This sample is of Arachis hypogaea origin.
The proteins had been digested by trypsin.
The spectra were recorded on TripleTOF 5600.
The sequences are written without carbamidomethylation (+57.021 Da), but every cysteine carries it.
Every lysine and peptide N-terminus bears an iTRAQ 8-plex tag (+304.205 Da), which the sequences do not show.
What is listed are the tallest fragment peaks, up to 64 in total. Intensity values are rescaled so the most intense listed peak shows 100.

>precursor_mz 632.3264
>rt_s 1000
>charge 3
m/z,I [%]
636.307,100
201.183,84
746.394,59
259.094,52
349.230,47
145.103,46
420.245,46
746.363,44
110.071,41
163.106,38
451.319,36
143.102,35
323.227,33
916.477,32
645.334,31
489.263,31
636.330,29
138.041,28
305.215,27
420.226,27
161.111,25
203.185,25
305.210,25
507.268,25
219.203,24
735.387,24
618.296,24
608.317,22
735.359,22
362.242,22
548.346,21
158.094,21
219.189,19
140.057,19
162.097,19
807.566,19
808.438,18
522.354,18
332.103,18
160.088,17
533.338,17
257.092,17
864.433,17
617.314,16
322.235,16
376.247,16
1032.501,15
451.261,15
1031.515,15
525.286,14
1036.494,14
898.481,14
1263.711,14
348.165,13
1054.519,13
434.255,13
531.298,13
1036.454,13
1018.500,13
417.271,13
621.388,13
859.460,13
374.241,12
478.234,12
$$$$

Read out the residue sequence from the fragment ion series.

The precursor ion at m/z 632.3264 carries charge 3+, so its neutral mass is 1893.957 Da.

y series, read from the C-terminus, beginning at water plus a proton (19.018):
y? 531.298: +512.280 = an open gap
y? 645.334: +114.036 = N
y? 746.394: +101.060 = T
y? 859.460: +113.066 = L/I
y? 916.477: +57.017 = G
y? 1031.515: +115.038 = D
From the final y ion to the whole peptide (MH+): 863.45 = an open gap

The b-ion series, read from the N-terminus, with a start of 1.007 (one proton):
b1 420.245: +419.238 = D with the terminal +304.21
b2 507.268: +87.023 = S
b3 636.307: +129.039 = E
b4 735.387: +99.080 = V
b5 864.433: +129.046 = E

Combined: DSEVEDGLTN<gap 512.280>. These steps give only the mass of each gap. L is written for L/I.

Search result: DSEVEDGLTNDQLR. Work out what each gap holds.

512.280 Da is DQLR, whose residues add up to 512.271.
Its calculated mass is 1893.922 Da, and the precursor gives 1893.957.

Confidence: 99%
Assignments:
531.298	y_4+
645.334	y_5+
746.394	y_6+
859.460	y_7+
916.477	y_8+
1031.515	y_9+
420.245	b_1+
507.268	b_2+
636.307	b_3+
735.387	b_4+
864.433	b_5+
1036.454	b_7+
158.094	y_1-NH3+
898.481	y_8-H2O+
489.263	b_2-H2O+
618.296	b_3-H2O+
608.317	a_3+
305.215	tag ion